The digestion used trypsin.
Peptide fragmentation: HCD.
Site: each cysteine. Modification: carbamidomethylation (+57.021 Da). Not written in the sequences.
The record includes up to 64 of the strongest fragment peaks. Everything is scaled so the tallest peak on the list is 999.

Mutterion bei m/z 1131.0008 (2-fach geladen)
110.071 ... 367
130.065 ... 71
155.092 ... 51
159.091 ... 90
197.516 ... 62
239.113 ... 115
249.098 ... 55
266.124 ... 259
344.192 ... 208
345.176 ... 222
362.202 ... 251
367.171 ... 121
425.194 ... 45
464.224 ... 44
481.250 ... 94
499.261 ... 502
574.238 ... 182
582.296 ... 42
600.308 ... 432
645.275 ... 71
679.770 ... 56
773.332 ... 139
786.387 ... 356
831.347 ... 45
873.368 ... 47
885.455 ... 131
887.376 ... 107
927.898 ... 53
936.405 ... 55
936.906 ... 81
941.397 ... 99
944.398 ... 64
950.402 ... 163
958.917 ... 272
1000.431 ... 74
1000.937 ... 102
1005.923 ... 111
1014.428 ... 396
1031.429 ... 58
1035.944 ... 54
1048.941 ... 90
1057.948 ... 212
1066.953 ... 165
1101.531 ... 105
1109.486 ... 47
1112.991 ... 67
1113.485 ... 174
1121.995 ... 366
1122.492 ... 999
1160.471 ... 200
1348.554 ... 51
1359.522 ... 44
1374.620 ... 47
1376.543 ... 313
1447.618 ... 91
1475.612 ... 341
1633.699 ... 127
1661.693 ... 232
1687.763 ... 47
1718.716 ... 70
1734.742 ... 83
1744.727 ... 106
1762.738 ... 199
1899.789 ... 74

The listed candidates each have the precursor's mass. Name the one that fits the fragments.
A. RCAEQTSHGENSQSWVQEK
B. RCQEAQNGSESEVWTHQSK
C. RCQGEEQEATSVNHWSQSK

RCQEAQNGSESEVWTHQSK (B). The b and y ions that match come to 2 for A, 24 for B and 5 for C.

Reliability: 99%
Labelled peaks: {"imm H": 110.071, "imm W": 159.091, "int(TH)": 239.113, "int(HQ)": 266.124, "y3-H2O": 344.192, "y3-NH3": 345.176, "y3": 362.202, "int(THQ)": 367.171, "int(WTH)": 425.194, "y4-H2O": 481.250, "y4": 499.261, "b4": 574.238, "y5-H2O": 582.296, "y5": 600.308, "b5": 645.275, "b12-H2O^2+": 679.770, "b6": 773.332, "y6": 786.387, "b14^2+": 831.347, "b15-NH3^2+": 873.368, "y7": 885.455, "b7": 887.376, "b16-H2O^2+": 941.397, "b8": 944.398, "b16^2+": 950.402, "b17-NH3^2+": 1005.923, "b17^2+": 1014.428, "b9": 1031.429, "b18-H2O^2+": 1048.941, "b18^2+": 1057.948, "y9": 1101.531, "precursor-H2O^2+": 1121.995, "precursor-NH3^2+": 1122.492, "b10": 1160.471, "a12": 1348.554, "b12-NH3": 1359.522, "y12": 1374.620, "b12": 1376.543, "a13": 1447.618, "b13": 1475.612, "a14": 1633.699, "b14": 1661.693, "y15": 1687.763, "a15": 1734.742, "b15-H2O": 1744.727, "b15": 1762.738, "b16": 1899.789}